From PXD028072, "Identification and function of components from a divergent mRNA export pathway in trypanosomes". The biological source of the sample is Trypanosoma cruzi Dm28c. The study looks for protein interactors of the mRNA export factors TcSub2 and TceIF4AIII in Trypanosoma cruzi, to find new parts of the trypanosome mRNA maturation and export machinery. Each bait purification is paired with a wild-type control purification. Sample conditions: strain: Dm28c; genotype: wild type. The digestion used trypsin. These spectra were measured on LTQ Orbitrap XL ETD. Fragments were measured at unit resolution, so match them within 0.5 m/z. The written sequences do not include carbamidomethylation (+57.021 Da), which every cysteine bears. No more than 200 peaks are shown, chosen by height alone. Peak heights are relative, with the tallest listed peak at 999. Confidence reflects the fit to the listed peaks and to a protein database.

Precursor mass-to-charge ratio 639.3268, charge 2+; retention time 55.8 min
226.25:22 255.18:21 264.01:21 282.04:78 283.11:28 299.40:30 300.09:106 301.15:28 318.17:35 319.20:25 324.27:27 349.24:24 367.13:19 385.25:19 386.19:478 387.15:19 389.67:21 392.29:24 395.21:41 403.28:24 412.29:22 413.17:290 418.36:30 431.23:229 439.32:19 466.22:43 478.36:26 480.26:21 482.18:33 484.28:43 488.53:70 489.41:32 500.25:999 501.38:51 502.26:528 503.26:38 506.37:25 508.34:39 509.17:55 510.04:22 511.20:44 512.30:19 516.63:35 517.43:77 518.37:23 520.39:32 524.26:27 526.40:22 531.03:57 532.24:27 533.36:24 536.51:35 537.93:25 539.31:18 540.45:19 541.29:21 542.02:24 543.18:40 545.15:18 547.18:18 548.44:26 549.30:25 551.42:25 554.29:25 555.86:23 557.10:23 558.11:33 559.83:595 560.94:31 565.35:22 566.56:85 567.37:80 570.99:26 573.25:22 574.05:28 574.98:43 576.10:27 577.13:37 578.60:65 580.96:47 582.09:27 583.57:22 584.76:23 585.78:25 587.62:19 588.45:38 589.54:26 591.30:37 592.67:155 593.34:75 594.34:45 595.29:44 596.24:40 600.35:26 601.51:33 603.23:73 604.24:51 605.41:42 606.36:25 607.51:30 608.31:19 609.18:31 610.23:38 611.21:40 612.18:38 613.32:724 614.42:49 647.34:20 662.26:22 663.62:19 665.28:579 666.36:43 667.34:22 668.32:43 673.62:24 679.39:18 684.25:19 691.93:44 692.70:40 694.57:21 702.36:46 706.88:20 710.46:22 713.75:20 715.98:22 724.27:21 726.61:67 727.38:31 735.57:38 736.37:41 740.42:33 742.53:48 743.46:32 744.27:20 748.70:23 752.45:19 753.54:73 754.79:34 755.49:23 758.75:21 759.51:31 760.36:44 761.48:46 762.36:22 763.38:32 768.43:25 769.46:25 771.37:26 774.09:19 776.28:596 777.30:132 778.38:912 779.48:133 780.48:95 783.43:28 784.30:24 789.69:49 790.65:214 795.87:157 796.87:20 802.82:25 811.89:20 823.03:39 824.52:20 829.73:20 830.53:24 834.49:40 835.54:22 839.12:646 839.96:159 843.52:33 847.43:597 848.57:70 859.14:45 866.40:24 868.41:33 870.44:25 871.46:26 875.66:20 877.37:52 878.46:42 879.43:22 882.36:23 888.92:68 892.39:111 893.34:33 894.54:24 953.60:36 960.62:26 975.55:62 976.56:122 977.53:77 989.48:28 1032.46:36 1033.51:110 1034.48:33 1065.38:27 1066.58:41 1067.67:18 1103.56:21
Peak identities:
- 386.19: y4
- 500.25: y5
- 613.32: y6
- 776.28: y7
- 847.43: y8
- 318.17: b3
- 431.23: b4
- 502.26: b5
- 665.28: b6
- 778.38: b7
- 892.39: b8
- 989.48: b9
- 1103.56: b11
- 300.09: b3-H2O
- 413.17: b4-H2O
- 760.36: b7-H2O
- 387.15: y4 13C
- 501.38: y5 13C
- 503.26: b5 13C
- 614.42: y6 13C
- 666.36: b6 13C
- 777.30: y7 13C
- 779.48: b7 13C
- 848.57: y8 13C
- 893.34: b8 13C
Plausible peptides:
1. (ac)-STSLAYINPGGR	firm
Modified residues: acetylation on the N-terminus; Error: -1.7 ppm; Matched intensity: 47%; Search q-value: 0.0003; Stretches of unproven order: S1-S3